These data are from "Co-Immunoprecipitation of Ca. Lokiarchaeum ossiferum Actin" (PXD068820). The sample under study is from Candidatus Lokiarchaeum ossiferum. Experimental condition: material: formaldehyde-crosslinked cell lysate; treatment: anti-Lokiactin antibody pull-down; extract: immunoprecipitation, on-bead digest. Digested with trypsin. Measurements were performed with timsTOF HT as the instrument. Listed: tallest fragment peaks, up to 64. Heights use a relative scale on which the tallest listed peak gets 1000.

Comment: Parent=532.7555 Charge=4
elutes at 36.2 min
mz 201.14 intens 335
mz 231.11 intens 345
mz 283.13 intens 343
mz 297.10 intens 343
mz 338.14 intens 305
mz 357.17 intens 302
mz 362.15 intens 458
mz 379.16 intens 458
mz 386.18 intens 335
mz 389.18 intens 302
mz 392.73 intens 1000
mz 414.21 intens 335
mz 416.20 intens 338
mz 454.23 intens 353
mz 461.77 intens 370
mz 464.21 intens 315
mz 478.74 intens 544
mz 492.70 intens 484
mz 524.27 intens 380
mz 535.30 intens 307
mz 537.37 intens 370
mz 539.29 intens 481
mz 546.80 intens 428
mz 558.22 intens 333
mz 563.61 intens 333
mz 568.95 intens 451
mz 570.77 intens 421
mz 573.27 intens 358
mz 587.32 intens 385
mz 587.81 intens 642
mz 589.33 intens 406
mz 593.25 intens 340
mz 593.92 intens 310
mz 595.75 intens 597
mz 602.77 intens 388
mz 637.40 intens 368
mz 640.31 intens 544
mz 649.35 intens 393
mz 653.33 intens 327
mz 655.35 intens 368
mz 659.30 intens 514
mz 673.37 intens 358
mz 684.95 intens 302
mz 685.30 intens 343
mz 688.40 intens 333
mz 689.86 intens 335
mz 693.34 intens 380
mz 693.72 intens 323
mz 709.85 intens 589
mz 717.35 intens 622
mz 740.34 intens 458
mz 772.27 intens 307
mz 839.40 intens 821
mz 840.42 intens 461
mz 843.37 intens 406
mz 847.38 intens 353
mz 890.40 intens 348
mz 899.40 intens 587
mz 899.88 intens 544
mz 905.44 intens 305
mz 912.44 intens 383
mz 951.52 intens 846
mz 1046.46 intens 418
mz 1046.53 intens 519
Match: EHASWVNMHDHPGALDIAK
Assignment confidence: possible
Labelled peaks:
mz 201.14 intens 335 "?"
mz 231.11 intens 345 "?"
mz 283.13 intens 343 "?"
mz 297.10 intens 343 "?"
mz 338.14 intens 305 "b3"
mz 357.17 intens 302 "?"
mz 362.15 intens 458 "?"
mz 379.16 intens 458 "?"
mz 386.18 intens 335 "?"
mz 389.18 intens 302 "?"
mz 392.73 intens 1000 "y8(2+)"
mz 414.21 intens 335 "?"
mz 416.20 intens 338 "?"
mz 454.23 intens 353 "?"
mz 461.77 intens 370 "?"
mz 464.21 intens 315 "?"
mz 478.74 intens 544 "?"
mz 492.70 intens 484 "?"
mz 524.27 intens 380 "?"
mz 535.30 intens 307 "?"
mz 537.37 intens 370 "?"
mz 539.29 intens 481 "?"
mz 546.80 intens 428 "?"
mz 558.22 intens 333 "?"
mz 563.61 intens 333 "?"
mz 568.95 intens 451 "?"
mz 570.77 intens 421 "?"
mz 573.27 intens 358 "?"
mz 587.32 intens 385 "?"
mz 587.81 intens 642 "?"
mz 589.33 intens 406 "?"
mz 593.25 intens 340 "b5-18"
mz 593.92 intens 310 "?"
mz 595.75 intens 597 "b10-17(2+)"
mz 602.77 intens 388 "?"
mz 637.40 intens 368 "?"
mz 640.31 intens 544 "?"
mz 649.35 intens 393 "?"
mz 653.33 intens 327 "?"
mz 655.35 intens 368 "?"
mz 659.30 intens 514 "?"
mz 673.37 intens 358 "?"
mz 684.95 intens 302 "?"
mz 685.30 intens 343 "?"
mz 688.40 intens 333 "?"
mz 689.86 intens 335 "?"
mz 693.34 intens 380 "?"
mz 693.72 intens 323 "?"
mz 709.85 intens 589 "y13(2+)"
mz 717.35 intens 622 "?"
mz 740.34 intens 458 "?"
mz 772.27 intens 307 "?"
mz 839.40 intens 821 "?"
mz 840.42 intens 461 "?"
mz 843.37 intens 406 "?"
mz 847.38 intens 353 "?"
mz 890.40 intens 348 "b16-18(2+)"
mz 899.40 intens 587 "b16(2+)"
mz 899.88 intens 544 "?"
mz 905.44 intens 305 "?"
mz 912.44 intens 383 "?"
mz 951.52 intens 846 "?"
mz 1046.46 intens 418 "?"
mz 1046.53 intens 519 "?"